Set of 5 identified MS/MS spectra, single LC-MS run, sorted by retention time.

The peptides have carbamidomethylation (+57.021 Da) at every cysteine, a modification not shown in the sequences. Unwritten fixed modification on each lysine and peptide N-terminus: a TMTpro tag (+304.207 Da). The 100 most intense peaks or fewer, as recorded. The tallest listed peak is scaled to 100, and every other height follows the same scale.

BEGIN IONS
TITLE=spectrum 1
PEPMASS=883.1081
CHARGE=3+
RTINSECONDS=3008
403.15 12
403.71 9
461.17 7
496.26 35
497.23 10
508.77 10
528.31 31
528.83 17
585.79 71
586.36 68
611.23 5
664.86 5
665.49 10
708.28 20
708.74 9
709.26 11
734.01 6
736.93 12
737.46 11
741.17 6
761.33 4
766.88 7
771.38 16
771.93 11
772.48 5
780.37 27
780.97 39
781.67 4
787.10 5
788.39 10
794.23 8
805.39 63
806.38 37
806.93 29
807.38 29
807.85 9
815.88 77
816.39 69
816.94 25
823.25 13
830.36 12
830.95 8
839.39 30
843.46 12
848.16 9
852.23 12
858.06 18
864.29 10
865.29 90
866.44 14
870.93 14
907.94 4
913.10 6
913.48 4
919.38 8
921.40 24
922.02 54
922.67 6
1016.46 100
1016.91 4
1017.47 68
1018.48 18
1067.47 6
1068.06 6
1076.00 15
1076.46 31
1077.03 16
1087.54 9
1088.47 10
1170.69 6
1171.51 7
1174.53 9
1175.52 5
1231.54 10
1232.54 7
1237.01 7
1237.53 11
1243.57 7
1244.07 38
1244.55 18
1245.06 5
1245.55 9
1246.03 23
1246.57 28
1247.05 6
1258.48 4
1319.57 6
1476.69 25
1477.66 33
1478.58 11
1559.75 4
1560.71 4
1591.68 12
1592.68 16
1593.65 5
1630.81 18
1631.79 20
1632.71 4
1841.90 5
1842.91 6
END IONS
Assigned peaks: [(496.26, "y4"), (611.23, "y5 +D"), (708.28, "y6 +P"), (805.39, "y7 +P"), (403.15, "y7++"), (919.38, "y8 +N"), (1016.46, "y9 +P"), (508.77, "y9++"), (1087.54, "y10 +A"), (1174.53, "y11 +S"), (1231.54, "y12 +G"), (1476.69, "y15 +TGS"), (1591.68, "y16 +D"), (461.17, "b1 +R"), (843.46, "b5"), (528.31, "b7++ +PD"), (1170.69, "b8 +D"), (585.79, "b8++"), (664.86, "b10++ +TG"), (708.74, "b11++ +S"), (736.93, "b12++ +G"), (1559.75, "b13 +S"), (780.37, "b13++"), (1630.81, "b14 +A"), (815.88, "b14++"), (864.29, "b15++ +P"), (1841.90, "b16 +N"), (921.40, "b16++"), (1076.46, "b19++ +PPD"), (788.39, "y7-NH3"), (922.67, "b6-H2O"), (771.38, "b13-H2O++"), (806.93, "b14-H2O++"), (497.23, "y4 isotope"), (806.38, "y7 isotope"), (1175.52, "y11 isotope"), (1232.54, "y12 isotope"), (1560.71, "b13 isotope"), (1631.79, "b14 isotope"), (1842.91, "b16 isotope")]
Top candidate: RPLTAPDDTGSGSAPNPPDSAYR with an M+1 precursor
Assignment confidence: 99%
Alternative assignments: none in contention
Calculated mass: 2645.3006 Da; Observed mass: 2646.302 Da (M+1 peak); Residues whose order the peaks leave open: P2-A5, P6-D7, T9-G10, S20-R23

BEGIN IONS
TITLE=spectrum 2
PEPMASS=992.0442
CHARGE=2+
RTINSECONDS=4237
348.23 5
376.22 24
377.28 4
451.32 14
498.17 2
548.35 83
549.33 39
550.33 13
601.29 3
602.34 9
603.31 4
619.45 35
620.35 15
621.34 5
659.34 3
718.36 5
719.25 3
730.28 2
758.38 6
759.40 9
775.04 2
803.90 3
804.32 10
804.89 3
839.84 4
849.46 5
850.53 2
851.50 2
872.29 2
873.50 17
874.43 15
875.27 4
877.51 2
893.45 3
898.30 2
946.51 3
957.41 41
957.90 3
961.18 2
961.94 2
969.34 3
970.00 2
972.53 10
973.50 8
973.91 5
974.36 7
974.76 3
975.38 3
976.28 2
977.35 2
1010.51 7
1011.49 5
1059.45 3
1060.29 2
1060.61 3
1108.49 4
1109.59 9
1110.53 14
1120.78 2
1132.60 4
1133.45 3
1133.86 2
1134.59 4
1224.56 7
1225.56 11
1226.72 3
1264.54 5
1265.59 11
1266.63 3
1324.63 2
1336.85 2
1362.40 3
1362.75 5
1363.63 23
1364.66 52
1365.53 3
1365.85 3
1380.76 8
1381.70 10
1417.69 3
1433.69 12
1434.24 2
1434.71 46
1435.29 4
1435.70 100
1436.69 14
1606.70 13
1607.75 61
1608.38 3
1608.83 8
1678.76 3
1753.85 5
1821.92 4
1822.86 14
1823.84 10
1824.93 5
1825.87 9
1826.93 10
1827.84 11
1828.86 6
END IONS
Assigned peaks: [(451.32, "y1 +K"), (548.35, "y2 +P"), (619.45, "y3 +A"), (718.36, "y4 +V"), (849.46, "y5 +M"), (376.22, "b1 +A"), (602.34, "b3 +PE"), (659.34, "b4 +G"), (758.38, "b5 +V"), (873.50, "b6 +D"), (972.53, "b7 +V"), (1132.60, "b8 +C"), (1433.69, "b11 +MVA"), (601.29, "y3-H2O"), (348.23, "a1"), (377.28, "b1 isotope"), (549.33, "y2 isotope"), (603.31, "b3 isotope"), (620.35, "y3 isotope"), (850.53, "y5 isotope")]
Top candidate: APEGVDVCMVAPK with an M+2 precursor
Assignment confidence: 99%
Alternative assignments: none in contention
Calculated mass: 1980.0670 Da; Observed mass: 1982.074 Da (M+2 peak); Residues whose order the peaks leave open: P2-E3

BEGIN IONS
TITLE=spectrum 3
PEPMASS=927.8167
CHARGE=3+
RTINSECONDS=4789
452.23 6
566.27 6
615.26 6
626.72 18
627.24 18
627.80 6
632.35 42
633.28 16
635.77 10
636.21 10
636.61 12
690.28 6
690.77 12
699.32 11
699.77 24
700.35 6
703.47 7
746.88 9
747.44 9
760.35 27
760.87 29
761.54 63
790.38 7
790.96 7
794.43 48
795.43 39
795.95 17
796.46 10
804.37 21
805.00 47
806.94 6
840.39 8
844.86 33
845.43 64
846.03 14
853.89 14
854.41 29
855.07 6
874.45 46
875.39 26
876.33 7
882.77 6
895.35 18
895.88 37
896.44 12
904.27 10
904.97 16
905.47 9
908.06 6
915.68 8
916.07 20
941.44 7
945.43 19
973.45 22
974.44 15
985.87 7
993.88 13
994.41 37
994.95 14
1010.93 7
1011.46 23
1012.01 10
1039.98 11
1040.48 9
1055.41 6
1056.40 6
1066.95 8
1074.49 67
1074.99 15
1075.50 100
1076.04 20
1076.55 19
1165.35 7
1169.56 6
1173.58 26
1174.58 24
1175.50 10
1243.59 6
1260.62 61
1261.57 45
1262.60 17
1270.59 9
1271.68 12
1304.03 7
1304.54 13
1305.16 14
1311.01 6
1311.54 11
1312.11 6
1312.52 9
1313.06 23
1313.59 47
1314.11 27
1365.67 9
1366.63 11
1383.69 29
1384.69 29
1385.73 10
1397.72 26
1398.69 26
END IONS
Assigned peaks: [(632.35, "y6"), (703.47, "y7 +A"), (760.35, "y8 +G"), (874.45, "y9 +N"), (973.45, "y10 +V"), (1074.49, "y11 +T"), (1173.58, "y12 +V"), (1260.62, "y13 +S"), (1397.72, "y14 +H"), (699.32, "y14++"), (994.41, "y20++"), (1165.35, "y23++ +NLD"), (452.23, "b1 +F"), (566.27, "b2 +N"), (794.43, "b4 +LD"), (941.44, "b5 +F"), (1055.41, "b7 +GG"), (1169.56, "b8 +N"), (1270.59, "b9 +T"), (1383.69, "b10 +L"), (760.87, "b11++ +H"), (804.37, "b12++ +S"), (853.89, "b13++ +V"), (1011.46, "b16++ +TVN"), (1039.98, "b17++ +G"), (1075.50, "b18++ +A"), (615.26, "y6-NH3"), (1243.59, "y13-NH3"), (1365.67, "b10-H2O"), (1366.63, "b10-NH3"), (633.28, "y6 isotope"), (875.39, "y9 isotope"), (974.44, "y10 isotope"), (1261.57, "y13 isotope"), (1384.69, "b10 isotope"), (1398.69, "y14 isotope")]
Top candidate: FNLDFGGNTLHSVTVNGAPATTSR with an M+1 precursor
Assignment confidence: 90%
Alternative assignments: FNLDFGGNTLHSVTVN[+0.9840]GAPATTSR, probability 5%
A deamidated peptide is hard to tell from a heavier isotope of the unmodified one.
Calculated mass: 2779.4214 Da; Observed mass: 2780.428 Da (M+1 peak); Residues whose order the peaks leave open: L3-D4, P19-R24

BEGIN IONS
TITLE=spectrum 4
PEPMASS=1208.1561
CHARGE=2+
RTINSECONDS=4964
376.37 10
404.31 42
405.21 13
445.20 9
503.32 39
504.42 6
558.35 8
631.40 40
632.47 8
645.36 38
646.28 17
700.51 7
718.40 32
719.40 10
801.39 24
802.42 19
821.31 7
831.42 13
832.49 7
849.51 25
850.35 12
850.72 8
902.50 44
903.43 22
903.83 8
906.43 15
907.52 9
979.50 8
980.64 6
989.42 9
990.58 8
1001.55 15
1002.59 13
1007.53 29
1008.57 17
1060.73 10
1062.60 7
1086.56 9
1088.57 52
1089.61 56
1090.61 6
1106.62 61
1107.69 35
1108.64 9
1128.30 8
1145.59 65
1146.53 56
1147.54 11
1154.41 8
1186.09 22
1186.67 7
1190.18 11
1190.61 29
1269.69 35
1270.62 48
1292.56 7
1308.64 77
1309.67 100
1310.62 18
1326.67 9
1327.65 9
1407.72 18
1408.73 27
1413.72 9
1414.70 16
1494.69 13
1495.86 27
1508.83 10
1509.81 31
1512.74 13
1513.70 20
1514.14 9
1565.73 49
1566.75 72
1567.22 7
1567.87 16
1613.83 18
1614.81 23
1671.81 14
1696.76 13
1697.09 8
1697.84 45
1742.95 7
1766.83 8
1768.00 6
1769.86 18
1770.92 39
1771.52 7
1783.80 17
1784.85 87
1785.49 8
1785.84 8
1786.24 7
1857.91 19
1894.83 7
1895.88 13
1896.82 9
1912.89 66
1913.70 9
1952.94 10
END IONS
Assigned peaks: [(445.20, "y4"), (558.35, "y5 +I"), (645.36, "y6 +S"), (801.39, "y8 +GV"), (902.50, "y9 +T"), (1001.55, "y10 +V"), (1088.57, "y11 +S"), (1145.59, "y12 +G"), (1308.64, "y13 +Y"), (1407.72, "y14 +V"), (1508.83, "y15 +T"), (1565.73, "y16 +G"), (1696.76, "y17 +M"), (1783.80, "y18 +S"), (404.31, "b1 +V"), (503.32, "b2 +V"), (631.40, "b3 +Q"), (718.40, "b4 +S"), (849.51, "b5 +M"), (906.43, "b6 +G"), (1007.53, "b7 +T"), (1106.62, "b8 +V"), (1269.69, "b9 +Y"), (1326.67, "b10 +G"), (1413.72, "b11 +S"), (1512.74, "b12 +V"), (1613.83, "b13 +T"), (1769.86, "b15 +GV"), (1766.83, "y18-NH3"), (1894.83, "y19-NH3"), (700.51, "b4-H2O"), (831.42, "b5-H2O"), (1089.61, "b8-NH3"), (1309.67, "b10-NH3"), (1494.69, "b12-H2O"), (1952.94, "b17-NH3"), (376.37, "a1"), (979.50, "a7"), (405.21, "b1 isotope"), (504.42, "b2 isotope"), (632.47, "b3 isotope"), (646.28, "y6 isotope"), (719.40, "b4 isotope"), (850.35, "b5 isotope"), (903.43, "y9 isotope"), (907.52, "b6 isotope"), (1008.57, "b7 isotope"), (1090.61, "b8-NH3 isotope"), (1107.69, "b8 isotope"), (1146.53, "y12 isotope"), (1310.62, "b10-NH3 isotope"), (1327.65, "b10 isotope"), (1768.00, "y18-NH3 isotope")]
Top candidate: VVQSMGTVYGSVTGVSIVNGR with an M+1 precursor
Assignment confidence: 90%
Alternative assignments: VVQSMGTVYGSVTGVSIVN[+0.9840]GR, probability 5%
A deamidated peptide is hard to tell from a heavier isotope of the unmodified one.
Calculated mass: 2413.2960 Da; Observed mass: 2414.298 Da (M+1 peak); Residues whose order the peaks leave open: G14-V15, V18-R21

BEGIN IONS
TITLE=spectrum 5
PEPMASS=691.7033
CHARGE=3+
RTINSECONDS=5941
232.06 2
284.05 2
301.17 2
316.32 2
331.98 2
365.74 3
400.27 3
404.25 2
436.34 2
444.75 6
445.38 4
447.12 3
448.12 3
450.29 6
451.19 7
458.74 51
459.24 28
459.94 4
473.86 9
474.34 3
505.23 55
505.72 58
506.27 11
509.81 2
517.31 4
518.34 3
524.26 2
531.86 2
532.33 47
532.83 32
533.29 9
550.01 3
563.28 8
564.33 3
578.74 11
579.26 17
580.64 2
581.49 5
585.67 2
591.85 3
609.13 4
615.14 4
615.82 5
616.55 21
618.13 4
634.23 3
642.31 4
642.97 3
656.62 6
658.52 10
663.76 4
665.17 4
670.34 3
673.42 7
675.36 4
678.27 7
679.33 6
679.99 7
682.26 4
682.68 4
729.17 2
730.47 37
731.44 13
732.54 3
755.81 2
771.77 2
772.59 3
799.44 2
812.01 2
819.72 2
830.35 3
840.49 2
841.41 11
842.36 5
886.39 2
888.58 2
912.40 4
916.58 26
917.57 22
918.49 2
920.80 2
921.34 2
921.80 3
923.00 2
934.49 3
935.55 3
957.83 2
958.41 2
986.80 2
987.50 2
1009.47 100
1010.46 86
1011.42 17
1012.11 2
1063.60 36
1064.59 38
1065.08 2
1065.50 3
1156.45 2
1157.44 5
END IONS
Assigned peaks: [(563.28, "y5"), (678.27, "y6 +D"), (841.41, "y7 +Y"), (912.40, "y8 +A"), (1009.47, "y9 +P"), (505.72, "y9++"), (1156.45, "y10 +F"), (579.26, "y10++"), (404.25, "b1 +V"), (517.31, "b2 +L"), (730.47, "b4 +VN"), (916.58, "b5 +W"), (458.74, "b5++"), (1063.60, "b6 +F"), (532.33, "b6++"), (616.55, "b8++ or b3"), (564.33, "y5 isotope"), (731.44, "b4 isotope"), (842.36, "y7 isotope")]
Top candidate: VLVNWFPAYDPAYGR with an M+1 precursor
Assignment confidence: 99%
Alternative assignments: none in contention
Calculated mass: 2071.0852 Da; Observed mass: 2072.088 Da (M+1 peak); Residues whose order the peaks leave open: V3-N4, P11-R15

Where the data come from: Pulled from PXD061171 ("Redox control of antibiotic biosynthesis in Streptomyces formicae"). In terms of species, the sample is from Streptomyces formicae. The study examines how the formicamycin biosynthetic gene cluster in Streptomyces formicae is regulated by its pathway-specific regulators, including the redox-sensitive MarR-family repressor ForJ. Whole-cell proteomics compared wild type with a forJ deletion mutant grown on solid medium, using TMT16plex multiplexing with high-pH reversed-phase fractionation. Sample details: material: whole-cell biomass; medium: SFM agar; time: 5 days growth. Protein digestion was performed with trypsin. MS2 spectra: CID, acquired on Orbitrap Eclipse. Fragment m/z values are accurate only to about 0.5.